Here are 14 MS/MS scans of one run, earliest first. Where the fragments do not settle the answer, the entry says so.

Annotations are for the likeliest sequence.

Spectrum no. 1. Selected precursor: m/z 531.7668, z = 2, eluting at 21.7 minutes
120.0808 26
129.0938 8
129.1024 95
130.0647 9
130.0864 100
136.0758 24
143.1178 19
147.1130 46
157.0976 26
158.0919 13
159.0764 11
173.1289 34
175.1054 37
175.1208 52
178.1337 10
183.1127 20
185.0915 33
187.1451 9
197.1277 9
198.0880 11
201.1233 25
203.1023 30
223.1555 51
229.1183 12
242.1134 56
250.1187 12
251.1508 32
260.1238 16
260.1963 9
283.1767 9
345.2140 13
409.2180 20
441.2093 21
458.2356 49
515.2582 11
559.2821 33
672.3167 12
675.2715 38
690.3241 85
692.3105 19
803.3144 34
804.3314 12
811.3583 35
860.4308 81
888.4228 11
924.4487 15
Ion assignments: y1-NH3 = 158.09; a2 = 175.11; y1 = 175.12; b2-H2O = 185.09; b2 = 203.10; b3-H2O = 242.11; b3 = 260.12; y4-NH3 = 441.21; y4 = 458.24; y5 = 559.28; y6-H2O = 672.32; y6 = 690.32; y8 = 860.43; b9 = 888.42
First choice: TTGIMTPGER, near certain, 99%
Share of listed intensity explained: 40%

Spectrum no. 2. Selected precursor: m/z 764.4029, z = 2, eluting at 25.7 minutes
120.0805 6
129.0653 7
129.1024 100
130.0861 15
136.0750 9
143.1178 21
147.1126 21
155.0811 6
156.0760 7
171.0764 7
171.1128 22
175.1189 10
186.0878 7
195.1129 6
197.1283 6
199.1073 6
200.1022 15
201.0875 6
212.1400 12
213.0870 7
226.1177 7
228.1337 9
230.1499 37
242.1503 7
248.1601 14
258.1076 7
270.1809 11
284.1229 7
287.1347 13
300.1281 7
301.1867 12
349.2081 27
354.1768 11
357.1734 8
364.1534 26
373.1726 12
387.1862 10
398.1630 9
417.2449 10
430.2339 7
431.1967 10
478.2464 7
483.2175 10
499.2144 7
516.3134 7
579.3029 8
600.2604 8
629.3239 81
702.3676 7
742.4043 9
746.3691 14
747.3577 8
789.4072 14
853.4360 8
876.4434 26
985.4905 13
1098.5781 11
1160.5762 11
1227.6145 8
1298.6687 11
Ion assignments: y1-H2O = 129.10; y1-NH3 = 130.09; y1 = 147.11; b2-H2O = 212.14; internal PGA = 226.12; b2 = 230.15; b3 = 301.19; internal PGAQ = 354.18; internal LDQ = 357.17; y3-NH3 = 387.19; b4 = 430.23; internal PGAQE = 483.22; y6 = 629.32; y7 = 742.40; y8-NH3 = 853.44; y9 = 985.49; y10 = 1098.58; y11 = 1227.61; y12 = 1298.67
First choice: TKAELDQLPGAQEK, near certain, 99%
Share of listed intensity explained: 47%

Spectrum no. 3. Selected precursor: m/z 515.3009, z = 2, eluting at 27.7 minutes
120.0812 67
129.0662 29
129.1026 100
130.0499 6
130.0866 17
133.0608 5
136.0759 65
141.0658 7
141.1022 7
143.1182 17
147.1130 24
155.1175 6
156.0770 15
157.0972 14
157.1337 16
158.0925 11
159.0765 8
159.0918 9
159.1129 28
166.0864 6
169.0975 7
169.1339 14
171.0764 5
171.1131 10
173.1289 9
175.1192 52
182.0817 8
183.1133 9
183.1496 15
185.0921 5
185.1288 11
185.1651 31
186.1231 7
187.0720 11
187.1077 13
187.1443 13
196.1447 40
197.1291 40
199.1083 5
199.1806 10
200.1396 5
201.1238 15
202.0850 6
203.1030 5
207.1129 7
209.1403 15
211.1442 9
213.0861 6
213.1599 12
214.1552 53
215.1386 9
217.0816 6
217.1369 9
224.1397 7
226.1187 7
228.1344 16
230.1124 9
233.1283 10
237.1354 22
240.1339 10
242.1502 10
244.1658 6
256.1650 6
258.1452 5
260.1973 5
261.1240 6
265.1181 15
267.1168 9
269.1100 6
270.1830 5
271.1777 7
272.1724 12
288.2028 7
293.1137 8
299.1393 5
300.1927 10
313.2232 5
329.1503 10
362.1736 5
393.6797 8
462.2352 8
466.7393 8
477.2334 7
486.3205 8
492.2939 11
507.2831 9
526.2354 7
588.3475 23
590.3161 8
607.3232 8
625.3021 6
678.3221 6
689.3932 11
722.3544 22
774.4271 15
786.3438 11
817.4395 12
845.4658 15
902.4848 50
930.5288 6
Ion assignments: a2 = 129.10; y1-NH3 = 130.09; y1 = 147.11; b2 = 157.10; a3 = 200.14; b3 = 228.13; y5-H2O++ = 230.11; y5 = 477.23; y6 = 590.32; y7 = 689.39; y10 = 930.53
First choice: VGAIVLTGGDK, very likely, 90%
Share of listed intensity explained: 15%

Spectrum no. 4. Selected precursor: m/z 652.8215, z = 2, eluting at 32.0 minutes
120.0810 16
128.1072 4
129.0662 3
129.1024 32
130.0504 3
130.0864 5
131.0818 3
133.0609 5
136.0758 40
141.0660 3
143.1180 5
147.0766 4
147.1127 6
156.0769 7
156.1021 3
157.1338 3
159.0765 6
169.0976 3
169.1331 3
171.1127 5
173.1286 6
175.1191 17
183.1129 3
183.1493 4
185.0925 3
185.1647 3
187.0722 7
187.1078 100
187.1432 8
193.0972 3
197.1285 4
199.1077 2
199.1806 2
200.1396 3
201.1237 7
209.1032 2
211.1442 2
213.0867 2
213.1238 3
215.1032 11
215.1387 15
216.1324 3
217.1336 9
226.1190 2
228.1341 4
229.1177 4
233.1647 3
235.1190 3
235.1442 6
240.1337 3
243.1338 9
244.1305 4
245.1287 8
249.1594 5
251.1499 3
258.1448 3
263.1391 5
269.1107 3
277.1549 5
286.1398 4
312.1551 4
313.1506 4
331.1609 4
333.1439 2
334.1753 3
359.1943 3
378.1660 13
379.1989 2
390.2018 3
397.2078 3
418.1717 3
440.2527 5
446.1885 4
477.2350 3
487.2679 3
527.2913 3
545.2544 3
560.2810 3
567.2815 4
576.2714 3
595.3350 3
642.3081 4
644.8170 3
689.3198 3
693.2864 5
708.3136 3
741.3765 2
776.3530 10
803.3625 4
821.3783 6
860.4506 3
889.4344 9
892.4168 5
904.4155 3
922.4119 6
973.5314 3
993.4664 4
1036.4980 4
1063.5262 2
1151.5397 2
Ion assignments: imm. Y = 136.08; y2-H2O = 169.10; y2 = 187.11; b2 = 215.10; internal DPV = 312.16; internal DSK-H2O = 313.15; internal DSK = 331.16; b3 = 378.17; internal KDPV = 440.25; internal DSKD = 446.19; b4 = 477.24; b8 = 922.41
First choice: DVYVDSKDPVPA, toss-up, 40%

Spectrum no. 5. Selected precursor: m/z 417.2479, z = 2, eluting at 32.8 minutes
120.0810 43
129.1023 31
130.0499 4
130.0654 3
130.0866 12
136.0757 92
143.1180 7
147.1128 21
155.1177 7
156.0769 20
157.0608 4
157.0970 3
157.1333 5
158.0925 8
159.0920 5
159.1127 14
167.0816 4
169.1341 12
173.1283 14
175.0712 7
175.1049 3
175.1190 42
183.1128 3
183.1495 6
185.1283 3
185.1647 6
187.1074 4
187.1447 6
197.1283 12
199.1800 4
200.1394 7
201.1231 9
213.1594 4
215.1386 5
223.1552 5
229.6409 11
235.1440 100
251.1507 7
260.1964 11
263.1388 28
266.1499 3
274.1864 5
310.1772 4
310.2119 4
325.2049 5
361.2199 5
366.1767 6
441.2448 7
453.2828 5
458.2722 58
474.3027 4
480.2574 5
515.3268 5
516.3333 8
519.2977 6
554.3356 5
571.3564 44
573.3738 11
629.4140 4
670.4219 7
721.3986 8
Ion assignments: imm. Y = 136.08; y1-NH3 = 158.09; internal SV-CO = 159.11; y1 = 175.12; internal VL-CO = 185.16; internal SV = 187.11; internal VL = 213.16; y4++ = 229.64; a2 = 235.14; b2 = 263.14; y2 = 274.19; internal VLP = 310.21; y3 = 361.22; y4-NH3 = 441.24; y4 = 458.27; y5-NH3 = 554.34; y5 = 571.36; y6 = 670.42
First choice: YVLPSVR, near certain, 99%
Share of listed intensity explained: 55%

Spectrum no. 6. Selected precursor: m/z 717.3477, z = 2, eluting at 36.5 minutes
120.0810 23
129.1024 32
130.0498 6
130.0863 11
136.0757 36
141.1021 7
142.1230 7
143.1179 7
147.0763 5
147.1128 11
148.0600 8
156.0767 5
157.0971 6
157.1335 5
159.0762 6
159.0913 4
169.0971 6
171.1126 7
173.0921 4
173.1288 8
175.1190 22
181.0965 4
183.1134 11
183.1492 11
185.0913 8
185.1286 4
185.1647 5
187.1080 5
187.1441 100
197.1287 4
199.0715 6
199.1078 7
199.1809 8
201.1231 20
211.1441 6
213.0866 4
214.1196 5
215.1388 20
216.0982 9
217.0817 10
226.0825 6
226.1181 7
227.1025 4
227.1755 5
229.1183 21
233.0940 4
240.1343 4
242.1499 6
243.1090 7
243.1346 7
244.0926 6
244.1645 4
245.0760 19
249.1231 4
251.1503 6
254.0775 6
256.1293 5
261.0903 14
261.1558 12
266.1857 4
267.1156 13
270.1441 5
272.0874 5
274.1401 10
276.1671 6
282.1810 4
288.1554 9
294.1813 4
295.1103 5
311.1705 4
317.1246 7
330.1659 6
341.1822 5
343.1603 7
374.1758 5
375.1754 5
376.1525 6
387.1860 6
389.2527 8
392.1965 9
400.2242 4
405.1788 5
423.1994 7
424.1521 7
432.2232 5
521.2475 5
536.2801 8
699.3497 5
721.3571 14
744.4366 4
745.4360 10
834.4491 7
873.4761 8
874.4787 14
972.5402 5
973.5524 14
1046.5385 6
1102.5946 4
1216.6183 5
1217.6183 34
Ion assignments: y1-H2O = 129.10; y1-NH3 = 130.09; y1 = 147.11; a2 = 201.12; b2 = 229.12; y2 = 261.16; a3 = 330.17; y3 = 392.20; y6 = 721.36
First choice: IDENQLSLEMNK, very likely, 90%
Share of listed intensity explained: 15%

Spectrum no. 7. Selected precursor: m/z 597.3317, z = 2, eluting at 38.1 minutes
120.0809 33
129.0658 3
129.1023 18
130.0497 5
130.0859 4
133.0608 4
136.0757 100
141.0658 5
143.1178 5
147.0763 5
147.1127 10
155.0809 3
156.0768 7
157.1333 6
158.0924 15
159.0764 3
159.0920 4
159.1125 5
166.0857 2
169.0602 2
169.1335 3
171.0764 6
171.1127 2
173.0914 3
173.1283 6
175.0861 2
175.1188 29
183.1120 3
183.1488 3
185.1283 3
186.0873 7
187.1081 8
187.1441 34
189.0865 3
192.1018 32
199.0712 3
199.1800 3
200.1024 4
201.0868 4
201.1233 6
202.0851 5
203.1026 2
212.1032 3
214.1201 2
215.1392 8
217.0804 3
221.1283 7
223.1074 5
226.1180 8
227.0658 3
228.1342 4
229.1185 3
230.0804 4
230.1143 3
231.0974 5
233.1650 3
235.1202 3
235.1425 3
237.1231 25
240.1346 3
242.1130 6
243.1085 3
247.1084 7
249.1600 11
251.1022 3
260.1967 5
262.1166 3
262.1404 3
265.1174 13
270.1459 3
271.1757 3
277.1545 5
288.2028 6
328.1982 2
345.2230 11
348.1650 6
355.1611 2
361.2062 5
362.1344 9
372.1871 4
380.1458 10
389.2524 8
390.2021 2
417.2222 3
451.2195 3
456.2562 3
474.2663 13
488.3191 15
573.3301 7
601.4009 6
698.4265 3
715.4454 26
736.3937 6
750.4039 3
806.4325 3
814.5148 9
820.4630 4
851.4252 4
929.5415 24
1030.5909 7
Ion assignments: imm. Y = 136.08; y1-NH3 = 158.09; internal VT-CO = 173.13; y1 = 175.12; internal VT-H2O = 183.11; internal TI-CO = 187.14; internal TD-CO = 189.09; internal TD-H2O = 199.07; internal VT = 201.12; internal VN = 214.12; internal TI = 215.14; internal TD = 217.08; internal NI = 228.13; a2 = 237.12; b2-H2O = 247.11; b2 = 265.12; y2-NH3 = 271.18; y2 = 288.20; b3-H2O = 362.13; b3 = 380.15; y3 = 389.25; y4 = 488.32; y5 = 601.40; y6-NH3 = 698.43; y6 = 715.45; y7 = 814.51; y8 = 929.54; y9 = 1030.59
First choice: YTDVNIVTIR, near certain, 99%
Share of listed intensity explained: 50%

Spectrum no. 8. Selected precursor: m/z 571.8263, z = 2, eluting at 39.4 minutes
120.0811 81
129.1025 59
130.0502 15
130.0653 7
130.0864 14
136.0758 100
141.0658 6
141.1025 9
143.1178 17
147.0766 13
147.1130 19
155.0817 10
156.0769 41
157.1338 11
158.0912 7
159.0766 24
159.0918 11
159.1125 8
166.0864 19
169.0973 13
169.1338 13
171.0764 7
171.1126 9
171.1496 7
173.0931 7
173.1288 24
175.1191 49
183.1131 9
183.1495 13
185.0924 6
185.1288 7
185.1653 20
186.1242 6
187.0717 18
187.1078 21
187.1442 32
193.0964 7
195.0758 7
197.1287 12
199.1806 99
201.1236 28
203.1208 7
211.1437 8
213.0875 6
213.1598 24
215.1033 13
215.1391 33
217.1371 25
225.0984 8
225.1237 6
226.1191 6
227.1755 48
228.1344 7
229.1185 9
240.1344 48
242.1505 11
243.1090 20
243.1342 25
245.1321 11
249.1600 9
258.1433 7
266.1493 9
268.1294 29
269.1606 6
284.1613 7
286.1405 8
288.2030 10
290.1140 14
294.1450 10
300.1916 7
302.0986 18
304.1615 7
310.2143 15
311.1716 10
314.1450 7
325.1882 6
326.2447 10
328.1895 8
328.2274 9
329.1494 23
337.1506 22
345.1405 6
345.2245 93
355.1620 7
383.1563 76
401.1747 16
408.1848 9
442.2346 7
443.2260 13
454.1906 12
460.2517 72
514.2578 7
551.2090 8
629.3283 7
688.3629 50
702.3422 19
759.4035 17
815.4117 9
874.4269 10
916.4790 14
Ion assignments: y1 = 156.08; a2 = 199.18; y2-H2O = 225.10; b2 = 227.18; y2 = 243.11; b3-H2O = 310.21; y3 = 314.15; b3 = 328.23; y4 = 401.17; y5 = 514.26; y7 = 702.34; y8 = 815.41; y9 = 916.48
First choice: ILTISTLSASH, very likely, 95%
Share of listed intensity explained: 16%

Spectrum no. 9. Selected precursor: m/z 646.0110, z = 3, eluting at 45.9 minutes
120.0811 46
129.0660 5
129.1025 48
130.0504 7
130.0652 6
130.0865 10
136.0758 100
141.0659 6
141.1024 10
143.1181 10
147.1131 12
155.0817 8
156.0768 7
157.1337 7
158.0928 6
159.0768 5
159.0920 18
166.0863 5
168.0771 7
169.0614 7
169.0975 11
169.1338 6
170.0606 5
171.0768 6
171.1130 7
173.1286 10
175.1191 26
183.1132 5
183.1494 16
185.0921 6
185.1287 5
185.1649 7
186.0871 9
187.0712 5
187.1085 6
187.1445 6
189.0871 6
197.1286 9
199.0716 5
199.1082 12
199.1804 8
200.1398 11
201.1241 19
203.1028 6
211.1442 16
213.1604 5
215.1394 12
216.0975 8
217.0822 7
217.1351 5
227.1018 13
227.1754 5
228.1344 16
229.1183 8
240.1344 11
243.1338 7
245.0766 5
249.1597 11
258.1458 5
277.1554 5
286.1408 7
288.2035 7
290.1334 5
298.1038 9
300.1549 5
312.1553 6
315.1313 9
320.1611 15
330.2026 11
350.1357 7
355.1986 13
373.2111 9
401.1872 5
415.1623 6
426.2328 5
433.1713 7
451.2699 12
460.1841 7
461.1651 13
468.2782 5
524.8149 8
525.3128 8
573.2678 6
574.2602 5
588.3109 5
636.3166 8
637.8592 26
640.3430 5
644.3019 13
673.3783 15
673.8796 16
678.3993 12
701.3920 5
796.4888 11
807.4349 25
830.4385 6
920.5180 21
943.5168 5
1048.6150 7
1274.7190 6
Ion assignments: imm. Y = 136.08; a2 = 158.09; b2-H2O = 168.08; b2-NH3 = 169.06; y1 = 175.12; b2 = 186.09; y2 = 288.20; b3-NH3 = 298.10; b3 = 315.13; internal GEY = 350.14; internal PEK = 355.20; internal APEK = 426.23; y3 = 451.27; b4-H2O = 460.18; b4-NH3 = 461.17; y8++ = 524.81; y8++ 13C = 525.31; b5-H2O = 573.27; b5-NH3 = 574.26; y10++ = 637.86; prec-NH3+++ = 640.34; b6-H2O = 644.30; y11++ = 673.38; y11++ 13C = 673.88; y5 = 678.40; y6 = 807.43; y7 = 920.52; y8 = 1048.62; y10 = 1274.72
First choice: QGEYIAPEKIENIYLR, near certain, 99%
Share of listed intensity explained: 39%

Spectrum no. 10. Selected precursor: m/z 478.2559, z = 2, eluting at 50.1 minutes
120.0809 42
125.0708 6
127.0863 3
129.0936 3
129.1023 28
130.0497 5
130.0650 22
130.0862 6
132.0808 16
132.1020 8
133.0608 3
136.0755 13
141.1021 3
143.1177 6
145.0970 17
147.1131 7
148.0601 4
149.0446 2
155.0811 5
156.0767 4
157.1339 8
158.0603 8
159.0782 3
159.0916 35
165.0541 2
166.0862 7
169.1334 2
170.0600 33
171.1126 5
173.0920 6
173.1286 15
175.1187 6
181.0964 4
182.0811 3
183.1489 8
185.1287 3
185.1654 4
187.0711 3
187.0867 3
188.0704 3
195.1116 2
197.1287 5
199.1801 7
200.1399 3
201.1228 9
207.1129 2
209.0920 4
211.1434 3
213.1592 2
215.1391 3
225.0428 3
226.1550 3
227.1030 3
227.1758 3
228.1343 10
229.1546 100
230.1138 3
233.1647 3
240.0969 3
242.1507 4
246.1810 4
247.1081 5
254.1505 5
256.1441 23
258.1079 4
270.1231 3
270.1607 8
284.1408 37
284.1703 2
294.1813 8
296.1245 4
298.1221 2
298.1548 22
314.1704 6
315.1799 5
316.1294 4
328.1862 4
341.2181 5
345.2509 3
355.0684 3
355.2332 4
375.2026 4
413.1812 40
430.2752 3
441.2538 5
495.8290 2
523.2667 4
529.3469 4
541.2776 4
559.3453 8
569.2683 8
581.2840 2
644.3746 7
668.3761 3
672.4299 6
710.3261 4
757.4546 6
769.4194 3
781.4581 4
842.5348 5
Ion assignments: y1 = 132.10; imm. W = 159.09; y2-H2O = 211.14; y2 = 229.15; b2-NH3 = 298.15; b2 = 315.18; internal PWE = 413.18; internal KPWE = 541.28; b4-NH3 = 581.28; b5-NH3 = 710.33; y6 = 769.42
First choice: WKPWEPL, very likely, 90%
Share of listed intensity explained: 27%

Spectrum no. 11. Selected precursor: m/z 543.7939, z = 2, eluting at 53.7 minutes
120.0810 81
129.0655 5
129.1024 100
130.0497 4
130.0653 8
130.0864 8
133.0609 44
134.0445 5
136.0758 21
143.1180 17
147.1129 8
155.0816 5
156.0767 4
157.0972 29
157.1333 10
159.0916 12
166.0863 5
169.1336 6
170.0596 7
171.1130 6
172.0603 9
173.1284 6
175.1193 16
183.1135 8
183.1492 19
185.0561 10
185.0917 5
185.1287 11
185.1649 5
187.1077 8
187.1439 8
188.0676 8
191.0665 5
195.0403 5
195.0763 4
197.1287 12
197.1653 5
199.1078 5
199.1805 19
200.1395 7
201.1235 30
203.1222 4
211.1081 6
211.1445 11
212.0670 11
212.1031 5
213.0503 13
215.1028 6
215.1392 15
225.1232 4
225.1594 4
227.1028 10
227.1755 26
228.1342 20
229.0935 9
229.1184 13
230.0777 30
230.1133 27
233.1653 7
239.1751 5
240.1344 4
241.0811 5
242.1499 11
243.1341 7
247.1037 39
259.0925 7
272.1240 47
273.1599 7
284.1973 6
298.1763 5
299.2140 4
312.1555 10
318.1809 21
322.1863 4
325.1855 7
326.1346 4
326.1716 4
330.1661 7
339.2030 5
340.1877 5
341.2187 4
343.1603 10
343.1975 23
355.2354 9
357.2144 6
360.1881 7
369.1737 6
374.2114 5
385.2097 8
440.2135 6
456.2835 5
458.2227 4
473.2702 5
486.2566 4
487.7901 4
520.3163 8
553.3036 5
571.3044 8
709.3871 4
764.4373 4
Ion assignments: y1 = 133.06; y2-H2O = 229.09; y2-NH3 = 230.08; y2 = 247.10; y3-NH3 = 343.16; y3 = 360.19; y4 = 473.27; b7-H2O = 709.39
First choice: KGGEIEILNN, likely, 75%

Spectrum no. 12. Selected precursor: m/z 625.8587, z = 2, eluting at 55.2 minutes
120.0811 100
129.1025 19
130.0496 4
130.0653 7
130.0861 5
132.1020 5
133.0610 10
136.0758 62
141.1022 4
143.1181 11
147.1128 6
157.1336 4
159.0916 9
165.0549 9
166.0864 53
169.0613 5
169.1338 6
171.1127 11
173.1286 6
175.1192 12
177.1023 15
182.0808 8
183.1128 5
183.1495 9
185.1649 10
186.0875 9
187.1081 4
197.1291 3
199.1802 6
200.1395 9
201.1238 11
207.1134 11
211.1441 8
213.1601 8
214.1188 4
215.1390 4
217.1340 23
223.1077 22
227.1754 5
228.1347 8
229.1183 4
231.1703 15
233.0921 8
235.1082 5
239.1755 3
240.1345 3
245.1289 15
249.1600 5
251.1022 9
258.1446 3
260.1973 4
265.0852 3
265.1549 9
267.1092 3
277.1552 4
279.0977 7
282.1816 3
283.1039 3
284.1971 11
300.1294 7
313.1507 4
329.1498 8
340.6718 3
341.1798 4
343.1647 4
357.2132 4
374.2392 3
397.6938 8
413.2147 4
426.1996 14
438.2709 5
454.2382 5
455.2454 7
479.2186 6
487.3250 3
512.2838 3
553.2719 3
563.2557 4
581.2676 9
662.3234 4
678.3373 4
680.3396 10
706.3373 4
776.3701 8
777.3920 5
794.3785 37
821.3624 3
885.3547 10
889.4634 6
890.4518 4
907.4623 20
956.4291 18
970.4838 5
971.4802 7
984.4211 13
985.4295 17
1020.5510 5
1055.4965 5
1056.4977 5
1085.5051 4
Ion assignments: y1 = 132.10; y2-H2O = 213.16; y2 = 231.17; b2 = 267.11; b7++ = 340.67; b8++ = 397.69; b9++ = 454.24; a6 = 553.27; b6-H2O = 563.26; b6 = 581.27; b7-H2O = 662.32; b7 = 680.34; b8-H2O = 776.37; b8 = 794.38; b9 = 907.46; b10 = 1020.55
First choice: EHGGSIVNIIVL, near certain, 99%
Share of listed intensity explained: 16%

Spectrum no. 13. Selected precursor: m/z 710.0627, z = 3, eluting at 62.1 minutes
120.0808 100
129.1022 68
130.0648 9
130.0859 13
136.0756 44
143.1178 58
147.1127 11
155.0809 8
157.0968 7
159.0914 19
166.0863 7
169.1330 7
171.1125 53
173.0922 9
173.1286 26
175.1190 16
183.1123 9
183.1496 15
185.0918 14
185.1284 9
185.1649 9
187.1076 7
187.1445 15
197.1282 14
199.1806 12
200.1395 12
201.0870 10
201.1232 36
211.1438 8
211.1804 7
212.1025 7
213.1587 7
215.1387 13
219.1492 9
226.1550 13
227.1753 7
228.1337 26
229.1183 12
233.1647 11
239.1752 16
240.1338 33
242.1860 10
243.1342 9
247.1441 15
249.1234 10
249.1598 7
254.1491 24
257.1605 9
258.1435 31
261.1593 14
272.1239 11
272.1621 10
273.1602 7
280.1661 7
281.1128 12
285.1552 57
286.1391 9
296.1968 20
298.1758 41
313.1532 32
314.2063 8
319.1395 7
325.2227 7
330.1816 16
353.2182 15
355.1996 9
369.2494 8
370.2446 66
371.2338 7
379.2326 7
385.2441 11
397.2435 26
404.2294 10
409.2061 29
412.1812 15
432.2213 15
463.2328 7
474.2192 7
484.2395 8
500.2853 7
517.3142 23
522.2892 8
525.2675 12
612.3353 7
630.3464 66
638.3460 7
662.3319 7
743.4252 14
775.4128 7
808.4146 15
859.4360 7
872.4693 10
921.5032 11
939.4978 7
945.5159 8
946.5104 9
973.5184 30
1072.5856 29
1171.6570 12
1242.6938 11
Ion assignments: y1-H2O = 129.10; y1-NH3 = 130.09; a2 = 143.12; y1 = 147.11; b2 = 171.11; b3-H2O = 240.13; internal ASL-H2O = 254.15; b3 = 258.14; internal AEA = 272.12; internal ASL = 272.16; internal SLL-H2O = 296.20; internal SLL = 314.21; b4-H2O = 353.22; internal PKE = 355.20; internal ASLL = 385.24; internal PKEE = 484.24; y5-H2O = 612.34; y5 = 630.35; y6 = 743.43; y7 = 872.47; y8 = 973.52; y9 = 1072.59; y10 = 1171.66; y11 = 1242.69
First choice: VASLLTTAEAVVTEIPKEEK, near certain, 99%
Share of listed intensity explained: 33%

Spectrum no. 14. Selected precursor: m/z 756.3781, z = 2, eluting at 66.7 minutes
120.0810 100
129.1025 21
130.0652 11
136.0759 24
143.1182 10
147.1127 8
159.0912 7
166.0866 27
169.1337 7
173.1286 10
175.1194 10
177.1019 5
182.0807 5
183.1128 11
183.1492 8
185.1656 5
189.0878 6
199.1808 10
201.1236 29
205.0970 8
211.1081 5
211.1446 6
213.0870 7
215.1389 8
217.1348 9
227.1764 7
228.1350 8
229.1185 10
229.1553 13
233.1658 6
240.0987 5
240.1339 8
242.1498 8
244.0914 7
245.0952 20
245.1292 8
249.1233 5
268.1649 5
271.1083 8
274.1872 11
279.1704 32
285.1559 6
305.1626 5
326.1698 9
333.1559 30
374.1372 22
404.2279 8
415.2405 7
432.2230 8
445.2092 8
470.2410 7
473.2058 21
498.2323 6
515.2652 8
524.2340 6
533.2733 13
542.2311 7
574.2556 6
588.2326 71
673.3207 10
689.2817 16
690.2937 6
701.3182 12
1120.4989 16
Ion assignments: imm. F = 120.08; y1 = 166.09; a2 = 177.10; b2 = 205.10; y2 = 279.17; internal GQV = 285.16; a3 = 305.16; b3 = 333.16; internal PM[Oxidation]E = 374.14; a4 = 404.23; b4 = 432.22; internal VTPM[Oxidation] = 445.21; internal PM[Oxidation]EV = 473.21; b5-H2O = 515.27; b5 = 533.27; internal PM[Oxidation]EVD = 588.23; internal PM[Oxidation]EVDI = 701.32; b10 = 1120.50
First choice: FGQVTPM[Oxidation]EVDILF, near certain, 99%
Share of listed intensity explained: 49%

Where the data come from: The sample originates from Mus musculus. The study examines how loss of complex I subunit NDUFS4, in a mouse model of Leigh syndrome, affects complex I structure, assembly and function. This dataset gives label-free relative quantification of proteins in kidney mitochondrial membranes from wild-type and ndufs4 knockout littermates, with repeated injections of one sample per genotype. The sample: material: kidney mitochondrial membranes; genotype: Ndufs4 knockout (-/-); health: Leigh syndrome model; time: age 4-5 weeks. The proteins had been digested by trypsin. Mass spectrometer Q Exactive HF, fragmentation HCD.